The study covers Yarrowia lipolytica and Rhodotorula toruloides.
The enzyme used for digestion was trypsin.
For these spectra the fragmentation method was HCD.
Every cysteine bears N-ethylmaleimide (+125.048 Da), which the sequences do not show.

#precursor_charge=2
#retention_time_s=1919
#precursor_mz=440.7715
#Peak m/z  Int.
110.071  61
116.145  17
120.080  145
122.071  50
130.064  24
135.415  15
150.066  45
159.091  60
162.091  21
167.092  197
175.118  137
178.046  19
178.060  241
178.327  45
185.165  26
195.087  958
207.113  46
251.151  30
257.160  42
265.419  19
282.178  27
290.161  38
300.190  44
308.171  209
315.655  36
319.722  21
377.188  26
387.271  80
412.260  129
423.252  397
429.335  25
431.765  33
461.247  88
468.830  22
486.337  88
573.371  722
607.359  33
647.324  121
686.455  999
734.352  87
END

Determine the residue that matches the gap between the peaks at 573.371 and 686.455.
Observed 113.084, residue mass 113.084, matched to leucine or isoleucine (L/I).

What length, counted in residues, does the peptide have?
The peptide is 8 residues long.

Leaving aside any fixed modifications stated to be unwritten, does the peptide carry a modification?
No modifications to list.

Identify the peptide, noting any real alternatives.
GHLSVIVR - 0.99

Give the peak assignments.
y1 175.12; y3 387.27; y4 486.34; y5 573.37; y6 686.46; y7++ 412.26; b2 195.09; b3 308.17; b6 607.36; y2-NH3 257.16; b3-H2O 290.16; b4-H2O 377.19; a2 167.09; precursor-H2O++ 431.77; internal-HL 251.15; internal-LSV-H2O 282.18; internal-LSV 300.19; imm. H 110.07

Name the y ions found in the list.
y1, y3, y4, y5, y6 and y7.

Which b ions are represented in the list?
b2, b3 and b6.

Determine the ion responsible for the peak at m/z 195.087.
The peak at m/z 195.087 belongs to b2, i.e. the first 2 residues (GH), charge 1+.

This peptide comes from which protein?
Thioredoxin-like fold domain protein (Rt10032_c01g0014, A0A511K6T1, Rhodotorula toruloides), residues 55 to 62 (other genes whose proteins hold it: 2).